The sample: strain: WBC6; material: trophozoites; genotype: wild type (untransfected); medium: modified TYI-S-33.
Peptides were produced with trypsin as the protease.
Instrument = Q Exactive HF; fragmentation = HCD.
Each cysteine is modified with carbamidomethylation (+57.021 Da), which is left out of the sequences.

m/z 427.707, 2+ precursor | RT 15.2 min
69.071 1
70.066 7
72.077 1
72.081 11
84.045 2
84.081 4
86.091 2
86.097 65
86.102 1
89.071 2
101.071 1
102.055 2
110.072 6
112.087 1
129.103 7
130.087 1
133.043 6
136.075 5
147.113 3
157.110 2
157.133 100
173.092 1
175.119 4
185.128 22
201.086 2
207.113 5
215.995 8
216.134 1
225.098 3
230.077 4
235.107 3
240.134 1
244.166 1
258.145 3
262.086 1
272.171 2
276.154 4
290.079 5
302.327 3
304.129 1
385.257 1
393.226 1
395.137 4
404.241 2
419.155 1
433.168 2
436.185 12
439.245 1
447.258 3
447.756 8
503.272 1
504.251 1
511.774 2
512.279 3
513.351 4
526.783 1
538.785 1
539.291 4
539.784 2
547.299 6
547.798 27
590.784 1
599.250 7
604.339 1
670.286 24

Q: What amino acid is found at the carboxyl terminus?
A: Lysine [K].

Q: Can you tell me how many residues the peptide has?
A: 7 residues in total.

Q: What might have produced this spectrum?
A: AIAYCEK - almost certain, 99%

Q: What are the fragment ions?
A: 84.045 immonium E-H2O; 84.081 immonium K-NH3; 86.097 immonium L/I; 102.055 immonium E; 129.103 y1-H2O; 130.087 y1-NH3; 133.043 immonium C(cam); 136.075 immonium Y; 147.113 y1; 157.133 a2; 185.128 b2; 207.113 int. AY-CO; 235.107 int. AY; 258.145 y2-H2O; 262.086 int. CE-CO; 276.154 y2; 290.079 int. CE; 395.137 int. AYC; 419.155 y3-NH3; 436.185 y3; 599.250 y4; 670.286 y5

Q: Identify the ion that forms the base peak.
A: m/z: 157.133 | Ion: a2 | Description: the first 2 residues (AI), charge 1+, minus CO

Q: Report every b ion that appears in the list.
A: b2.

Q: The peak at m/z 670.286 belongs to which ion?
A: Ion y5 is the peak at m/z 670.286: the last 5 residues (AYCEK), charge 1+.